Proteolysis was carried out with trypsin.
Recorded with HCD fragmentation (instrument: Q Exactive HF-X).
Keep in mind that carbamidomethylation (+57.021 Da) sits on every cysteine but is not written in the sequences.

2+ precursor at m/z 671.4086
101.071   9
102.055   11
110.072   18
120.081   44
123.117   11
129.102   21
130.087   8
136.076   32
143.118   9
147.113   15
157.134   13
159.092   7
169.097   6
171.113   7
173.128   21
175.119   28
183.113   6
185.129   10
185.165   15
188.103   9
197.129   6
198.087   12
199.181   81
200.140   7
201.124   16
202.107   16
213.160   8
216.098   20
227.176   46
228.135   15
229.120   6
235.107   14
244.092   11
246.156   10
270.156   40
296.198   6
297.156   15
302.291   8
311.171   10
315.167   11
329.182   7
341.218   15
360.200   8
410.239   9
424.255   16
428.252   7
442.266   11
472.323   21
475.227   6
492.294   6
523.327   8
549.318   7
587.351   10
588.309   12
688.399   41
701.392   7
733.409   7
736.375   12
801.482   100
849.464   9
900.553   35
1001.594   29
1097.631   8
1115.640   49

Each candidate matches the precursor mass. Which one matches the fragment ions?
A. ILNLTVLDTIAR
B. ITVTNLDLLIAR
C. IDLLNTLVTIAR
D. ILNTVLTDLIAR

D: ILNTVLTDLIAR. b and y ion matches: 7 for A, 3 for B, 3 for C and 12 for D.

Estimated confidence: very strong, 99%
Peak identities: 801.482 [y7], 199.181 [a2], 1115.640 [y10], 227.176 [b2], 688.399 [y6], 900.553 [y8], 1001.594 [y9], 175.119 [y1], 472.323 [y4], 173.128 [internal-TV-28], 216.098 [internal-NT], 201.124 [internal-TV], 424.255 [b4-18], 228.135 [internal-LN], 341.218 [b3], 185.165 [internal-VL-28], 297.156 [internal-NTV-18], 157.134 [internal-IA-28], 198.087 [internal-NT-18], 442.266 [b4], 315.167 [internal-NTV], 587.351 [y5], 246.156 [y2], 185.129 [internal-IA], 311.171 [internal-LNT-18], 188.103 [internal-NT-28], 213.160 [internal-VL], 1097.631 [y10-18], 523.327 [b5-18], 428.252 [internal-LNTV], 329.182 [internal-LNT], 200.140 [internal-LN-28], 549.318 [y10-18^2], 229.120 [internal-DL], 492.294 [y9-18^2], 183.113 [internal-TV-18]